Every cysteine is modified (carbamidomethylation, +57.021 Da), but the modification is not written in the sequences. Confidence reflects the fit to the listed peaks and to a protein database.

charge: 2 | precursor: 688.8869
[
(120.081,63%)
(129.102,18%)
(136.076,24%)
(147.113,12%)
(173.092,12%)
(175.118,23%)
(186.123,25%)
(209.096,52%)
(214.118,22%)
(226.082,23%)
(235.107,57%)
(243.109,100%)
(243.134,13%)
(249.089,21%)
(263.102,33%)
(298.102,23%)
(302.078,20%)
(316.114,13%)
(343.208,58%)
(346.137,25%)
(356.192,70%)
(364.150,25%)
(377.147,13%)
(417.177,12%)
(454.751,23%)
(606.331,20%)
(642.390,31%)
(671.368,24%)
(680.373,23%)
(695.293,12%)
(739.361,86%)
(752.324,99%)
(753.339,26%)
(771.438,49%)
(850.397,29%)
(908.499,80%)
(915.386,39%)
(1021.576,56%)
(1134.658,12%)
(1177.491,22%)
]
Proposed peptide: NQILHESIVPAR
Reliability: almost certain
PTMs: none
Molecular formula: C60H101N19O18
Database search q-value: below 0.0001
Order not shown by the fragments: N1-Q2, S7-V9, P10-A11
Assignments: [(175.118, "y1"), (226.082, "b2-NH3"), (243.109, "b2"), (343.208, "y3"), (356.192, "b3"), (454.751, "y8^2+"), (606.331, "b5"), (642.390, "y6"), (680.373, "p-NH3^2+"), (771.438, "y7"), (908.499, "y8"), (1021.576, "y9"), (1134.658, "y10")]

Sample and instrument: Sample details: organism: Liquorilactobacillus hordei; strain: TMW 1.1822; material: whole culture cells; treatment: none (single culture); time: 10 hour; medium: water kefir medium. Digested with trypsin. Spectra were recorded on Q Exactive HF using HCD fragmentation.